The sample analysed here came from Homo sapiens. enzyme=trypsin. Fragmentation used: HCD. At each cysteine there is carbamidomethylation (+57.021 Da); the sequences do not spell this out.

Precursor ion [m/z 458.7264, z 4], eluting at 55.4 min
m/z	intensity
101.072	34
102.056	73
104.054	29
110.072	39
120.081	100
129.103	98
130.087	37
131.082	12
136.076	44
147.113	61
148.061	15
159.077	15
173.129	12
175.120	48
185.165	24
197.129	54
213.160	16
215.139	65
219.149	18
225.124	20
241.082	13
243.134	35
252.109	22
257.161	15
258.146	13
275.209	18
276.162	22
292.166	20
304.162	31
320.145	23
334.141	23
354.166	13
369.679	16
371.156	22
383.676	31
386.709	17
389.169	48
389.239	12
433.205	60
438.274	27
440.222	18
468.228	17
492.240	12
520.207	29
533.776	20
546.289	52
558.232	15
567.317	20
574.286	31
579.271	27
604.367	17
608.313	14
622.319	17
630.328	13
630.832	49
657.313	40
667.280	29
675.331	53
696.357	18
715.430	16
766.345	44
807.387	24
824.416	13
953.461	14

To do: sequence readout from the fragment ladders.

The precursor, m/z 458.7264 with charge state 4+, has neutral mass 1830.876 Da.

Series: y; read from: C-terminus; start: water plus a proton (19.018):
y1 147.113: +128.095 = K
y2 275.209: +128.096 = K
y3 438.274: +163.065 = Y
y4 567.317: +129.043 = E
y5 696.357: +129.040 = E
y6 824.416: +128.059 = Q
y7 953.461: +129.045 = E
Remaining mass between the last y ion and MH+: 878.42 = a stretch of undetermined residues

Beginning at a proton (1.007), read the b ions from the N-terminus:
b2 252.109: +251.102 = a gap that may be H + N (this step gives no order)
b3 389.169: +137.060 = H
b4 520.207: +131.038 = M
b5 667.280: +147.073 = F
b6 766.345: +99.065 = V

Between the cleavages of b 766.345 and y 953.461, by the precursor mass: 113.09 = L/I

These singly charged ions give only part of the sequence: [251.102 Da]HMFVLEQEEYKK. Read L as L or I.

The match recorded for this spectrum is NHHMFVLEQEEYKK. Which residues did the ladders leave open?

NH weighs 251.102, for the gap of 251.102.
The whole peptide comes to 1830.872 Da, against 1830.876 measured.

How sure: 0.99
Peak annotations:
ion	m/z
y1	147.113
y2	275.209
y3	438.274
y4	567.317
y5	696.357
y6	824.416
y7	953.461
y8++	533.776
b2	252.109
b3	389.169
b4	520.207
b5	667.280
b5++	334.141
b6	766.345
b6++	383.676
b7++	440.222
y1-H2O	129.103
y1-NH3	130.087
y6-NH3	807.387
y7-H2O++	468.228
b3-H2O	371.156
imm. Q	101.072
imm. E	102.056
imm. M	104.054
imm. H	110.072
imm. F	120.081
imm. Y	136.076